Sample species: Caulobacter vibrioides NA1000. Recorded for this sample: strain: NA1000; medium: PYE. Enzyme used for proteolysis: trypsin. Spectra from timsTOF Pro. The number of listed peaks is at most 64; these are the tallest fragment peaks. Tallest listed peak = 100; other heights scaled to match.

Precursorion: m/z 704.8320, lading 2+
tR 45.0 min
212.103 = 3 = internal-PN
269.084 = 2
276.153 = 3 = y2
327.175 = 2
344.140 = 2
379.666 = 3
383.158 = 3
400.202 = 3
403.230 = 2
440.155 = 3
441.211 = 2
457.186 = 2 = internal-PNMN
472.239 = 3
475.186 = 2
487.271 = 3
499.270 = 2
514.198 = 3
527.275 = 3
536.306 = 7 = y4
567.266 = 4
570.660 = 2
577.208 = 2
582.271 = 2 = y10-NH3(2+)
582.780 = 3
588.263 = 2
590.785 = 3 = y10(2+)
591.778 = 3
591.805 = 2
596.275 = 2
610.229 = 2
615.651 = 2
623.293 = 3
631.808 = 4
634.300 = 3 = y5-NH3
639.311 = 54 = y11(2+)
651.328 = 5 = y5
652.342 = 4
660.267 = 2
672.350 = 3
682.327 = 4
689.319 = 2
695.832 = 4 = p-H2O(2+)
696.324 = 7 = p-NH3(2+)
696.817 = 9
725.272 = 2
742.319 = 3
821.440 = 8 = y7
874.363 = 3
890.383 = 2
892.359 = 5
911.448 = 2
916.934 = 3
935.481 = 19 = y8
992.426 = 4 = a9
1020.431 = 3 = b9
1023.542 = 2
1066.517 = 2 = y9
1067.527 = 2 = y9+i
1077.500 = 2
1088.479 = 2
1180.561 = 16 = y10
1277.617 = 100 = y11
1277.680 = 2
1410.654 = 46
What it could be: {"MPNMNGIDFLEK": "high"}
Formula: C61H97N15O19S2 | Calculated monoisotopic mass: 1407.6527 Da | Precursor error: -2.3 ppm | Explained intensity: 59% | Protein: Protein-glutamate methylesterase/protein-glutamine glutaminase 1 (cheB1, O87717) | Position in protein: 59-70 | Species: Caulobacter vibrioides | Observed mass: 1407.649 Da | Residues whose order the peaks leave open: G6-I7, E11-K12